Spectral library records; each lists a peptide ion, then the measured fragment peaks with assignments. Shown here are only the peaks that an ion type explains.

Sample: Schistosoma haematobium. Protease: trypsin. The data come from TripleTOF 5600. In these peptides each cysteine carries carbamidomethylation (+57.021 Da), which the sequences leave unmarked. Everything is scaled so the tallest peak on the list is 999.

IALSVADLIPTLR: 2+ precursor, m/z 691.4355
298.2110 59 b3
367.2289 74 b4-H2O
385.2499 102 b4
466.3076 88 b5-H2O
469.2752 91 y4-NH3
486.3108 823 y4
599.3914 284 y5
652.3783 53 b7-H2O
670.3889 62 b7
712.4813 488 y6
827.4925 74 y7
898.5527 999 y8
997.6230 335 y9
1084.6375 119 y10
1197.7462 159 y11
P(correct): 99%